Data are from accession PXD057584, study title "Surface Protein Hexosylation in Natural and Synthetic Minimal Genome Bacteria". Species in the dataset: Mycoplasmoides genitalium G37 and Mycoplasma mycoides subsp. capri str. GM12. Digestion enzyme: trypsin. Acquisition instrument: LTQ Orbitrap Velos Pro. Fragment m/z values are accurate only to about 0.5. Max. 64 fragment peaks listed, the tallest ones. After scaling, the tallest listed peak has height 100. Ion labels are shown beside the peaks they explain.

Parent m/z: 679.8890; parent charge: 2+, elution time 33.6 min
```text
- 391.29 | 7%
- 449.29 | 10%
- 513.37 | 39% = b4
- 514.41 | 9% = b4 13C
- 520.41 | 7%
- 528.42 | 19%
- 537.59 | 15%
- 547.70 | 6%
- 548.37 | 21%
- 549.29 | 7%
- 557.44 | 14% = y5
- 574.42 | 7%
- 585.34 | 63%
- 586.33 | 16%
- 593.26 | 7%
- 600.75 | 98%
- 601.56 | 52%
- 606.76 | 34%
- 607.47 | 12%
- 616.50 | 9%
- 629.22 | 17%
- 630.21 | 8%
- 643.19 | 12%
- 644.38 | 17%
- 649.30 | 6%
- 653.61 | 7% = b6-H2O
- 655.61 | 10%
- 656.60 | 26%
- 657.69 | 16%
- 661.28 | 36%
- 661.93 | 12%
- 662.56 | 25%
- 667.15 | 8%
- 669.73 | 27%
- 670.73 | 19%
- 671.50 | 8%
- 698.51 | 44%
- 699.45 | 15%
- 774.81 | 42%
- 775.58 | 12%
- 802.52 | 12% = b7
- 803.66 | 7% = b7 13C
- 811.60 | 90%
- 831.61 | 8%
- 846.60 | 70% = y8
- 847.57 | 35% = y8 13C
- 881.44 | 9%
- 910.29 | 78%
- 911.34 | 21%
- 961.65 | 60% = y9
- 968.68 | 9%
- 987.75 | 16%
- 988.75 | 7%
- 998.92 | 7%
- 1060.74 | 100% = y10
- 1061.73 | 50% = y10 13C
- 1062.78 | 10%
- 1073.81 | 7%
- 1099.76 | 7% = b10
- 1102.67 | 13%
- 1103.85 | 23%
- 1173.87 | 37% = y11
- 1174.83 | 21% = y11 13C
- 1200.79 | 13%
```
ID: [Carbamidomethyl]-KIVDGTMPVTIK
Est. probability: 0.65
Alternative assignments: K[Carbamidomethyl]IVDGTMPVTIK 0.25
Same sequence; the site is what is uncertain.
Measured neutral mass: 1357.763 Da